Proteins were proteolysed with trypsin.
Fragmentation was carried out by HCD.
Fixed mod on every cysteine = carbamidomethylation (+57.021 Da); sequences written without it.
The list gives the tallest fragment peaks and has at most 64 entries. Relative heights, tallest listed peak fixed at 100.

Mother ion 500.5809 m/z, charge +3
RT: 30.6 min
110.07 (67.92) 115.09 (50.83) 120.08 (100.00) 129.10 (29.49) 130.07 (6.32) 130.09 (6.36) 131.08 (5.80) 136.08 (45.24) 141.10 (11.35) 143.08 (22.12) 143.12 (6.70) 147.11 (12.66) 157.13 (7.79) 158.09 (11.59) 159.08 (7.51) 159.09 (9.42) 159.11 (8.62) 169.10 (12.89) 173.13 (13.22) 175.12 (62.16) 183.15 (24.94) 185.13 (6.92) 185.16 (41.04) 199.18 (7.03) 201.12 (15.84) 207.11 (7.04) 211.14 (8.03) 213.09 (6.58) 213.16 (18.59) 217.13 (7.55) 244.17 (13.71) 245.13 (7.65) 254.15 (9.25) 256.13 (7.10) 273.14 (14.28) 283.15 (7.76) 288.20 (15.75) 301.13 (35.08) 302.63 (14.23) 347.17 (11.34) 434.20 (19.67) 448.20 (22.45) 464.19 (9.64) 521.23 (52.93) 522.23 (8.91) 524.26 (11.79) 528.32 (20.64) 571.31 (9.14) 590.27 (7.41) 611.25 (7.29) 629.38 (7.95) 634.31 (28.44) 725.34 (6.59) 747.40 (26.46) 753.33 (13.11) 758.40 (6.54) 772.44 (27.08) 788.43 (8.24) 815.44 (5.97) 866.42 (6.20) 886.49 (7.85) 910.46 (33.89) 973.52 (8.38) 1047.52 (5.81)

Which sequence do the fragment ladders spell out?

Precursor: m/z 500.5809; charge: 3+; neutral mass: 1498.721 Da.

Reading from the C-terminal end, the y series starts at water plus a proton (19.018):
y1 175.12: +156.10 = R
y3 347.17: +172.05 = a gap that could be D + G
y4 434.20: +87.03 = S
y5 521.23: +87.03 = S
y6 634.31: +113.08 = L/I
y7 747.40: +113.09 = L/I
y8 910.46: +163.06 = Y
y9 1047.52: +137.06 = H
MH+ exceeds the last y ion by 452.21, corresponding to a gap (residues unknown)

The b series is read from the N-terminus and starts from a proton (1.007):
b2 143.08: +142.07 = perhaps A + A
b ion 590.27: +447.19 = a gap (residues unknown)
b ion 753.33: +163.06 = Y
b ion 866.42: +113.09 = L/I

Given the precursor mass, the b ion at 143.08 and the y ion at 1047.52 break bonds that are 310.14 apart: a gap that could be F + Y

Partial sequence: (142.07 Da)(310.14 Da)HYLLSS(172.05 Da)R. L is written for L/I.

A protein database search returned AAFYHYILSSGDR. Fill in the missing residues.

AA accounts for the 142.07 gap (calc. 142.074).
FY accounts for the 310.14 gap (calc. 310.132).
GD accounts for the 172.05 gap (calc. 172.048).
Calculated mass 1498.720 Da; observed 1498.721 Da.

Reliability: firm
Peak annotations: {"y1+": 175.12, "y3+": 347.17, "y4+": 434.20, "y5+": 521.23, "y6+": 634.31, "y7+": 747.40, "y8+": 910.46, "y9+": 1047.52, "y9++": 524.26, "b2+": 143.08, "b5+": 590.27, "b6+": 753.33, "b7+": 866.42, "y1-NH3+": 158.09, "a2+": 115.09, "a6+": 725.34, "internal LS-CO": 173.13, "internal LS": 201.12, "internal YH-CO": 273.14, "internal YH": 301.13, "internal FYH": 448.20, "internal YHY": 464.19, "Imm-H": 110.07, "Imm-F": 120.08, "Imm-Y": 136.08}